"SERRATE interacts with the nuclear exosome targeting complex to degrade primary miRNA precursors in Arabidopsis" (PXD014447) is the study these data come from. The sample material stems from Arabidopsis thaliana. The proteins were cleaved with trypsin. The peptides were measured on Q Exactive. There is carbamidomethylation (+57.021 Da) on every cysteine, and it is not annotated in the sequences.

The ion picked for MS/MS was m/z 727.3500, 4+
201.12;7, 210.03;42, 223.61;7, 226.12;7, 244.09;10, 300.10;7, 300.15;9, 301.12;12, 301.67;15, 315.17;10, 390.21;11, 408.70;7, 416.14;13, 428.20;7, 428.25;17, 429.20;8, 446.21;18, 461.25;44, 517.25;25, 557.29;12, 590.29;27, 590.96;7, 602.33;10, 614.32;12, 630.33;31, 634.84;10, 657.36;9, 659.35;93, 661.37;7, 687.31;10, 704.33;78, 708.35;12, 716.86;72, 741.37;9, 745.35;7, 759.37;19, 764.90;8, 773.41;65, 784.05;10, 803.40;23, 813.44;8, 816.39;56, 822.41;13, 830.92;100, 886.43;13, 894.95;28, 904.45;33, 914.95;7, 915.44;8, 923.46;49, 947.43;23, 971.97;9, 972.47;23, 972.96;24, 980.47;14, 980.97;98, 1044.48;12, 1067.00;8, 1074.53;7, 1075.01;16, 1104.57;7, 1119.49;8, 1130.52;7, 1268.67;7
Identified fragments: 830.92 is y15++ | 659.35 is y12++ | 704.33 is y6 | 716.86 is y13++ | 773.41 is y14++ | 816.39 is b8 | 923.46 is y17++ | 461.25 is y4 | 904.45 is y8 | 630.33 is b6 | 894.95 is y16++ | 590.29 is y5 | 517.25 is b5 | 947.43 is b9 | 803.40 is y7 | 759.37 is b7 | 446.21 is b4 | 428.25 is internal-KDAI | 980.47 is y18++ | 886.43 is y8-H2O | 822.41 is y15-NH3++ | 301.12 is internal-GQD | 708.35 is y13-NH3++ | 390.21 is y3 | 244.09 is internal-QD | 602.33 is a6 | 315.17 is internal-KDA | 687.31 is y6-NH3 | 971.97 is y18-NH3++ | 741.37 is b7-H2O | 300.15 is internal-DAI | 429.20 is internal-DAIE | 764.90 is y14-NH3++ | 1104.57 is y10 | 408.70 is b8++ | 914.95 is y17-NH3++ | 1130.52 is y21-NH3++ | 201.12 is internal-SI | 428.20 is b4-H2O
Proposed peptides:
1. AMKDAIEGMNGQDLDGRSITVNEAQSR [almost certain]
Modifications: none; Formula: C116H196N38O45S2; Error: +1.7 ppm